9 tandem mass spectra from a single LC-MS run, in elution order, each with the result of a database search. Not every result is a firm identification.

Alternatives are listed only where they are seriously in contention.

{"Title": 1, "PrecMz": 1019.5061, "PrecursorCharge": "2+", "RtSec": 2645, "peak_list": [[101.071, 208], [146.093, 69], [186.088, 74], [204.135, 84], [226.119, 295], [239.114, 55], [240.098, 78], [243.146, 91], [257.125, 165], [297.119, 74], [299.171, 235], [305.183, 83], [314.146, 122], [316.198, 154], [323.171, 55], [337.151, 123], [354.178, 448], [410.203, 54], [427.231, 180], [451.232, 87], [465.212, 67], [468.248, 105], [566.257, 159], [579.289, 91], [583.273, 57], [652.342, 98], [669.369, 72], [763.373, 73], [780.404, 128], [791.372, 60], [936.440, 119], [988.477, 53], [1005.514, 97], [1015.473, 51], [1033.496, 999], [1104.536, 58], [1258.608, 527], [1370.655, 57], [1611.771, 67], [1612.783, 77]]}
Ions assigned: -
Proposed sequence: unknown

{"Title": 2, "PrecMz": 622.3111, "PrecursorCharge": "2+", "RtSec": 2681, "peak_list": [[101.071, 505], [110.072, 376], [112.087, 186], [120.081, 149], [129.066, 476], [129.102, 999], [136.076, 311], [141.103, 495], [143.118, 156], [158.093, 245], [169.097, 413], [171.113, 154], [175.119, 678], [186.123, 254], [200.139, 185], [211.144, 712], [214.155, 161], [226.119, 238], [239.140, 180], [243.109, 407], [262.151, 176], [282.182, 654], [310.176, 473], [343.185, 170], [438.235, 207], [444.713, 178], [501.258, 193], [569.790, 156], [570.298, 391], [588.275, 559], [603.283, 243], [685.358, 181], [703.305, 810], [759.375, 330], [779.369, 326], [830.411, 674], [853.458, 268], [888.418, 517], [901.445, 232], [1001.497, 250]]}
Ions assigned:
175.12  y1 +R
262.15  y2 +S
588.28  y4 +YY
703.31  y5 +D
888.42  y6 +K(cam)
444.71  y6(2+)
1001.50  y7 +L
501.26  y7(2+)
129.07  b2 +GA
243.11  b3 +N
158.09  y1-NH3
101.07  a2
112.09  imm. R-NH3
136.08  imm. Y
Proposed sequence: GANLK(cam)DYYSR, probability 0.75

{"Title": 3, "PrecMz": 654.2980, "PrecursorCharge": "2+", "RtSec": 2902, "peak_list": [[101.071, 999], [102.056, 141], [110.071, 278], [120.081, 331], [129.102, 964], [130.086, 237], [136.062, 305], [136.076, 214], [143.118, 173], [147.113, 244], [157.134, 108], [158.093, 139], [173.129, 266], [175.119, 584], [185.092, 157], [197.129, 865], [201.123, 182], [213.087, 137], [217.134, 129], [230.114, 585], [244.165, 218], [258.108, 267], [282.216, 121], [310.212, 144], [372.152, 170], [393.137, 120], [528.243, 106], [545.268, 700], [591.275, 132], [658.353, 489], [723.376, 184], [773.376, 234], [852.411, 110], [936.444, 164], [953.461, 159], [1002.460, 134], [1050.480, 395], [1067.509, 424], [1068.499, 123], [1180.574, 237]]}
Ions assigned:
175.12  y1 +R
545.27  y5
658.35  y6 +I
773.38  y7 +D
936.44  y8 +Y
1050.48  y9 +N
258.11  b2 +(cam)-AE
372.15  b3 +N
158.09  y1-NH3
528.24  y5-NH3
101.07  a1
230.11  a2
185.09  internal PS
102.06  imm. E
136.08  imm. Y
Proposed sequence: (cam)-AENYDIPSADR, probability 0.60 or AE(cam)NYDIPSADR, probability 0.10
Positional isomers that this scan does not fully resolve.

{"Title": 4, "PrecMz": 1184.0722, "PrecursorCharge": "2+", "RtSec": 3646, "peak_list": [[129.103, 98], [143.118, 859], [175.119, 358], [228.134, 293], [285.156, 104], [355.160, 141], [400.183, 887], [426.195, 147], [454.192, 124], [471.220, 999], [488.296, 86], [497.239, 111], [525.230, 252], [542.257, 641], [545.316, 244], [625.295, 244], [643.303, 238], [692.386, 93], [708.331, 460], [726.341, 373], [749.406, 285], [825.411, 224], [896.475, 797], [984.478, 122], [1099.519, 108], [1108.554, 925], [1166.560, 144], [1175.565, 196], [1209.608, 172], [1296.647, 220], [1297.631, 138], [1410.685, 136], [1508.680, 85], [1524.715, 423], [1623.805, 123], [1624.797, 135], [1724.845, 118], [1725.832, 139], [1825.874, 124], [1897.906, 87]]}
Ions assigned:
175.12  y1 +R
488.30  y4 +GQK
545.32  y5 +G
692.39  y6 +F
749.41  y7 +G
896.48  y8 +F
1108.55  y10 +PD
1209.61  y11 +T
1296.65  y12 +S
1410.69  y13 +N
1524.72  y14 +N
1623.81  y15 +V
1724.85  y16 +T
1825.87  y17 +T
984.48  y19(2+) +AA
228.13  b2 +(cam)-IG
285.16  b3 +G
400.18  b4 +D
471.22  b5 +A
542.26  b6 +A
643.30  b7 +T
625.30  b7-H2O
726.34  b8-H2O
825.41  b9-H2O
143.12  a1
1175.57  parent-NH3(2+)
1624.80  y15 iso1
Proposed sequence: (cam)-IGGDAATTVNNSTPDFGFGGQKR, probability 0.75

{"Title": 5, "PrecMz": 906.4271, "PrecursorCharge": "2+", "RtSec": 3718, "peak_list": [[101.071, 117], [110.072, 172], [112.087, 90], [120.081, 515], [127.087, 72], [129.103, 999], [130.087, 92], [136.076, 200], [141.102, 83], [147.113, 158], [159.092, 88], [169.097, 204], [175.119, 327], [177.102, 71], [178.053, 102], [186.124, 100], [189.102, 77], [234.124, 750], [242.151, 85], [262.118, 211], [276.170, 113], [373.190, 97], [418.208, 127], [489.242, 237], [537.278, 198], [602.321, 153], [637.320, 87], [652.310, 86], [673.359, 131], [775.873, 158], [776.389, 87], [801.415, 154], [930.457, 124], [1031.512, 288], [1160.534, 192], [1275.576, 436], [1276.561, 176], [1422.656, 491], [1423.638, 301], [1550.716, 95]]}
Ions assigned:
175.12  y1 +R
418.21  y3 +NE
489.24  y4 +A
602.32  y5 +L
673.36  y6 +A
801.42  y7 +Q
930.46  y8 +E
1031.51  y9 +T
1160.53  y10 +E
1275.58  y11 +D
1422.66  y12 +F
1550.72  y13 +K
775.87  y13(2+)
262.12  b2 +(cam)-GF
537.28  b4 +KF
652.31  b5 +D
373.19  b3-NH3
234.12  a2
276.17  internal FK
101.07  imm. Q
112.09  imm. R-NH3
120.08  imm. F
Proposed sequence: (cam)-GFKFDETEQALANER, probability 0.70

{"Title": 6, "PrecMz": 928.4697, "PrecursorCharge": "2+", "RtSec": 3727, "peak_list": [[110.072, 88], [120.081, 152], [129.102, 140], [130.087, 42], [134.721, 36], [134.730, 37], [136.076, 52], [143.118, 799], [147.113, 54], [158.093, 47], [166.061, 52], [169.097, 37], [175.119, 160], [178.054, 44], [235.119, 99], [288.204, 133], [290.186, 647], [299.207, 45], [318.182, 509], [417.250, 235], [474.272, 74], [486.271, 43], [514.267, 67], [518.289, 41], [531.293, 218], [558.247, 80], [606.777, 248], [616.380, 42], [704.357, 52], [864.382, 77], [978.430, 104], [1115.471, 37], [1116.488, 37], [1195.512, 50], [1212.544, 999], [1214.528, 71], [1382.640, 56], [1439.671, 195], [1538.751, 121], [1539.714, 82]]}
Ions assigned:
175.12  y1 +R
288.20  y2 +L
518.29  y4 +TE
704.36  y6 +GE
864.38  y7 +C(cam)
978.43  y8 +N
558.25  y9(2+) +H
1212.54  y10 +P
606.78  y10(2+)
1382.64  y12 +GI
1538.75  y14 +VG
318.18  b2 +(cam)-IF
417.25  b3 +V
474.27  b4 +G
531.29  b5 +G
1439.67  b13
158.09  y1-NH3
1195.51  y10-NH3
143.12  a1
290.19  a2
235.12  internal PH
110.07  imm. H
120.08  imm. F
Proposed sequence: (cam)-IFVGGIPHNC(cam)GETELR, probability 0.70

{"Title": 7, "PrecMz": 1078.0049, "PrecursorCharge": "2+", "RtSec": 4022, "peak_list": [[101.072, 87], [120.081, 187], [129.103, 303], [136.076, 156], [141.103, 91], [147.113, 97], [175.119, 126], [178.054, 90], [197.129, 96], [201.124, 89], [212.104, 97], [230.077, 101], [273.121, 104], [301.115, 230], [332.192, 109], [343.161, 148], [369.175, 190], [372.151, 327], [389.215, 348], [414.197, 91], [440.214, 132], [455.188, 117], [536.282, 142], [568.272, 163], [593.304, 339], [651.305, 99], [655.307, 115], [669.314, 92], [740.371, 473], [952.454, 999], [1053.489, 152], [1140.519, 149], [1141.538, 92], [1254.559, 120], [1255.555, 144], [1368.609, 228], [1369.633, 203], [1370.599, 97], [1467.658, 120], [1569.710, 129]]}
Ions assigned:
147.11  y1 +K
332.19  y3 +GQ
389.22  y4 +G
536.28  y5 +F
593.30  y6 +G
740.37  y7 +F
952.45  y9 +PD
1053.49  y10 +T
1140.52  y11 +S
1255.56  y12 +N(deam)
1569.71  y15 +TVN
343.16  b4
414.20  b5 +A
129.10  y1-H2O
568.27  b7-H2O
669.31  b8-H2O
201.12  internal TV
230.08  internal NN(deam)
301.12  internal GGDA
101.07  imm. Q
120.08  imm. F
Proposed sequence: IGGDAATTVNN(deam)STPDFGFGGQK, probability 0.55 or IGGDAATTVN(deam)NSTPDFGFGGQK, probability 0.15 or IGGDAATTVNNSTPDFGFGGQK via the M+1 peak, probability 0.15

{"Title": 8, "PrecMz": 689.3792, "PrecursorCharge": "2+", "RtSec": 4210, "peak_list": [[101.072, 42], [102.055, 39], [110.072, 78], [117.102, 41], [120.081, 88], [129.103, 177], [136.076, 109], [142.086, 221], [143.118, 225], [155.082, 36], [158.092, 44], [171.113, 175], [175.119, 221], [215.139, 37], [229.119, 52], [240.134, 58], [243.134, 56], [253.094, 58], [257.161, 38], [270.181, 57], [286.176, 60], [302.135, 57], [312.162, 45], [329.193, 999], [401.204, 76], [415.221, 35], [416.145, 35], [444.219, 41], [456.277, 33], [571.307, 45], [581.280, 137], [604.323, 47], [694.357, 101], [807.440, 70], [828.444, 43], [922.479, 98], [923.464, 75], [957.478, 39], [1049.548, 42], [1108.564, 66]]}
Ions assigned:
175.12  y1 +R
329.19  y3 +PG
444.22  y4 +D
581.28  y5 +H
694.36  y6 +I
807.44  y7 +I
922.48  y8 +D
1108.56  y9 +K(cm)
604.32  y10(2+) +V
171.11  b2 +GI
270.18  b3 +V
456.28  b4 +K(cm)
571.31  b5 +D
1049.55  b9
158.09  y1-NH3
312.16  y3-NH3
143.12  a2
155.08  internal PG
229.12  internal DI
253.09  internal HD
286.18  internal VK(cm)
302.14  internal K(cm)D
401.20  internal VK(cm)D
415.22  internal K(cm)DI
110.07  imm. H
Proposed sequence: GIVK(cm)DIIHDPGR, probability 0.75

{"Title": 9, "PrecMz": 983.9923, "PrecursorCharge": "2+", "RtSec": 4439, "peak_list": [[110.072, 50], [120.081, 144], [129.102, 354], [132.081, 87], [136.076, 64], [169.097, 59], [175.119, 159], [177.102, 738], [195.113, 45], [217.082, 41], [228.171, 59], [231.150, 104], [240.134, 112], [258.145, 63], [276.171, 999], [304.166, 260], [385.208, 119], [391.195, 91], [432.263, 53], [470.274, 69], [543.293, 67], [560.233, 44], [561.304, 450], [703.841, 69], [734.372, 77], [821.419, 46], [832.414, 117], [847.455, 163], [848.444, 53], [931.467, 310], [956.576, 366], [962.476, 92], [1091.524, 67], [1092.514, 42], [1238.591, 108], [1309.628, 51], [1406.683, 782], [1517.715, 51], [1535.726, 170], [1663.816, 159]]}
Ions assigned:
175.12  y1 +R
391.20  y3 +SE
734.37  y6 +TLE
847.46  y7 +I
962.48  y8 +D
1091.52  y9 +E
1238.59  y10 +F
1309.63  y11 +A
1406.68  y12 +P
703.84  y12(2+)
1535.73  y13 +E
304.17  b2 +(cam)-FV
432.26  b3 +K
561.30  b4 +E
1663.82  b14
832.41  b14(2+)
1517.72  y13-H2O
543.29  b4-H2O
177.10  a1
276.17  a2
169.10  internal PA
217.08  internal ES
228.17  internal VK
240.13  internal KE-H2O
258.15  internal KE
560.23  internal PAFED
120.08  imm. F
Proposed sequence: (cam)-FVKEPAFEDITLESER, probability 0.70

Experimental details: The study's record names Escherichia coli and Homo sapiens. Sample conditions: strain: HEK-293; material: cells; method: Q Exactive, data-dependent HCD, unlabeled. Digested with trypsin. Ion dissociation was performed by HCD.